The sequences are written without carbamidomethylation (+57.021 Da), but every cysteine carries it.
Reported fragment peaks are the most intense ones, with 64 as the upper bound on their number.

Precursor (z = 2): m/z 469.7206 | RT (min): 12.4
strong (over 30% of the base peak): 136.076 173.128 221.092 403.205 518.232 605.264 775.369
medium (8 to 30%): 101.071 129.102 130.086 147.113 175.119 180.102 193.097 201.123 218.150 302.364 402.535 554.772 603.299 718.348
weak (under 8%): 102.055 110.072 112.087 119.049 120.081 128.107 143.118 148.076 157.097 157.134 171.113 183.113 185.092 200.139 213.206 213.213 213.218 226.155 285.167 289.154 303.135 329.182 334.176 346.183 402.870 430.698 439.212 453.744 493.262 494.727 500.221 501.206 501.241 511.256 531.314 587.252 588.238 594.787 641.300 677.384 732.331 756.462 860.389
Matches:
  YGLSN[Deamidated]GGNR [very strong]
Formula: C38H59N13O15
Calculated mass: 937.4254 Da
Precursor error: +1.4 ppm
Share of listed intensity explained: 66%
Protein match: Lpg1974 family pore-forming outer membrane protein (O6C86_10850, A0AAP3HGA8)
Protein positions: 328-336
Neutral mass: 937.427 Da
Order not fixed by the main ion series: G7-N8
Ions assigned: 112.087 -> immonium R-NH3, 136.076 -> immonium Y, 143.118 -> internal GL-CO, 171.113 -> internal GL, 173.128 -> internal LS-CO, 175.119 -> y1, 183.113 -> internal LS-H2O, 193.097 -> a2, 201.123 -> internal LS, 221.092 -> b2, 303.135 -> y6²⁺, 334.176 -> b3, 346.183 -> y3, 403.205 -> y4, 501.206 -> y5-NH3, 518.232 -> y5, 587.252 -> y6-H2O, 588.238 -> y6-NH3, 605.264 -> y6, 718.348 -> y7, 775.369 -> y8

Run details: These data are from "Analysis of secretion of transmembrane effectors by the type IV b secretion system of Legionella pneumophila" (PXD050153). The sample analysed here came from Legionella pneumophila. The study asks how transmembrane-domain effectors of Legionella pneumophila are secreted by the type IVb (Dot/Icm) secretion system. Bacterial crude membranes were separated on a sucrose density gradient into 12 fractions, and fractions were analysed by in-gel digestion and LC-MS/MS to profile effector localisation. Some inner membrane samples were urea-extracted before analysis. Proteins were subjected to digestion with trypsin. Tandem mass spectra were obtained on Q Exactive by means of HCD fragmentation.